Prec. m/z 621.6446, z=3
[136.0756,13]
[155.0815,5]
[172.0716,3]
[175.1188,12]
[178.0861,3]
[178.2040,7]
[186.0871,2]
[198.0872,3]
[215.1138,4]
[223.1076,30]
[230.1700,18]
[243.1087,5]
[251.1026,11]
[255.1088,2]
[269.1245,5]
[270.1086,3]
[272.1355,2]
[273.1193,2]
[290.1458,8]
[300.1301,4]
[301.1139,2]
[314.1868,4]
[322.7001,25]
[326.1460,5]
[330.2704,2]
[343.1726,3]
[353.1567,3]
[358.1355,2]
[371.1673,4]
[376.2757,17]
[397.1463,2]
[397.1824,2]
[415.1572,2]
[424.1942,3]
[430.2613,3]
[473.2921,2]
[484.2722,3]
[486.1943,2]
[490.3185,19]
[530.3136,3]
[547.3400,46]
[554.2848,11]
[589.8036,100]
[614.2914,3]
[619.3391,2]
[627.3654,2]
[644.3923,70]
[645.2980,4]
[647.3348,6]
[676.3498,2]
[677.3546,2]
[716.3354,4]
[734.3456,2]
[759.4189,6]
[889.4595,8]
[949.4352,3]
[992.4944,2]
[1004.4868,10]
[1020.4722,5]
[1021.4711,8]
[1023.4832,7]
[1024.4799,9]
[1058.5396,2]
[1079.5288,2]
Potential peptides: {"SYLGGGAGAAGGGGADPGNK(tmt)": "probable, 90%"}
Modified residues: a TMT 6/10/11-plex tag on K20; Precursor error: -0.1 ppm; Source protein: Transcriptional repressor protein YY1 (Yy1, Q00899); Position in protein: 184-203; Neutral mass: 1861.912 Da; Residues whose order the peaks leave open: S1-Y2, L3-A9, G11-A15
Explained peaks: y_1 = 376.2757, y_2 = 490.3185, y_3 = 547.3400, y_4 = 644.3923, y_4++ = 322.7001, y_5 = 759.4189, y_10 = 1058.5396, b_2 = 251.1026, b_9 = 734.3456, y_2-NH3 = 473.2921, y_3-NH3 = 530.3136, y_4-NH3 = 627.3654, y_4-NH3++ = 314.1868, b_8-H2O = 645.2980, b_9-H2O = 716.3354, a_2 = 223.1076, PG internal = 155.0815, GN internal = 172.0716, GGA internal = 186.0871, GGGA internal = 243.1087, PGN internal = 269.1245, DPG internal = 270.1086, GGAD internal = 301.1139, immonium Y = 136.0756, whole tag = 230.1700

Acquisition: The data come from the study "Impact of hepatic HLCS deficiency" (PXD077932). The sample was prepared from Mus musculus. The digestion used trypsin. Acquisition: HCD on Orbitrap Fusion Lumos.